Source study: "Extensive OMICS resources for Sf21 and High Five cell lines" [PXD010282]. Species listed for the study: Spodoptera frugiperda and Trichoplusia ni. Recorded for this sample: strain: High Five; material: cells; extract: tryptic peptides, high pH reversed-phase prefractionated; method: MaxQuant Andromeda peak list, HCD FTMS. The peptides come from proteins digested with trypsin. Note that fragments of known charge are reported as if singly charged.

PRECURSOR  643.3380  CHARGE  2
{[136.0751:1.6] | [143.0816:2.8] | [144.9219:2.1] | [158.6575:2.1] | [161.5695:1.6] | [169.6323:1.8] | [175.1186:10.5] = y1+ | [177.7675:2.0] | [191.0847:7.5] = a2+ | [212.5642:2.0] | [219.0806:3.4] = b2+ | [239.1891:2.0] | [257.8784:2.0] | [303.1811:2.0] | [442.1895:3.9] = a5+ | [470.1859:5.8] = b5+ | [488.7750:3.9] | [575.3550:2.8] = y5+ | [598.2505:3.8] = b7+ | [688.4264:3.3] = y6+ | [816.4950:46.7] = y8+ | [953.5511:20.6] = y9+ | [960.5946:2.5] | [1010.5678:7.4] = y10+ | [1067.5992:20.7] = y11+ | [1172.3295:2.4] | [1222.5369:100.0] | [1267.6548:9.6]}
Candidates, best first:
1) SMGGHGALVSTLR (prob. 0.99)
Elemental formula: C53H92N18O17S
Calculated monoisotopic mass: 1284.6609 Da
Precursor error: +0.5 ppm
Explained intensity: 49%
Cleavages seen: 7 of 12
Species: Trichoplusia ni
Precursor neutral mass: 1284.661 Da
Peptide ends: one end was not made by the enzyme